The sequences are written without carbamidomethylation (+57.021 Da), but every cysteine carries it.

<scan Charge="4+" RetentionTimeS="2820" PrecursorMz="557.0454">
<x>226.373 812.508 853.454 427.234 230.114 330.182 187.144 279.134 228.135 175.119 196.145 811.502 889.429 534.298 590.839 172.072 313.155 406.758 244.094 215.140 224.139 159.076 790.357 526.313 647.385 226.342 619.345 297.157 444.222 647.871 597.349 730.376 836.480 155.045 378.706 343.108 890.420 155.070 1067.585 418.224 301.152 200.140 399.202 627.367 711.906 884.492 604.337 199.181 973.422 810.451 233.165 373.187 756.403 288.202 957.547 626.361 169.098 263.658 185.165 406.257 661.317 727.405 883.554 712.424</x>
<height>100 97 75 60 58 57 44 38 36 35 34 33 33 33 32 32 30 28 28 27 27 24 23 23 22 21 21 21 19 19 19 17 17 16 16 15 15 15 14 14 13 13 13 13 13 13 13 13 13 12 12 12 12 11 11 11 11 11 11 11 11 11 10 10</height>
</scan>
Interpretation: GNMGVSSGLELLTLPHGHHLR
Match confidence: 99%
Chemical formula: C96H157N31O28S
Theoretical neutral mass: 2224.1535 Da
Precursor mass error: -0.5 ppm
Backbone bonds with an ion: 10 of 20
Protein: SH2 domain-containing protein 3A (SH2D3A, Q9BRG2)
Position in protein: 340-360
Stretches of unproven order: G1-N2, M3-L9, T13-L14, G17-H19
Peak labels: 853.454 [y7] | 427.234 [y7^2+] | 175.119 [y1] | 534.298 [y9^2+] | 590.839 [y10^2+] | 172.072 [b2] | 647.385 [y11^2+] | 619.345 [y5] | 155.045 [b2-17] | 378.706 [y6^2+] | 343.108 [b4-17] | 1067.585 [y9] | 711.906 [y12^2+] | 756.403 [y6] | 288.202 [y2]

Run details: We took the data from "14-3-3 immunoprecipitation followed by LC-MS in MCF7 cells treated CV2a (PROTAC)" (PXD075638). Sample organism: Homo sapiens. Recorded for this sample: strain: MCF7; material: cells; extract: pan-14-3-3 immunoprecipitation. Protein digestion was performed with trypsin. Fragment spectra were generated by HCD and measured on Orbitrap Exploris 480.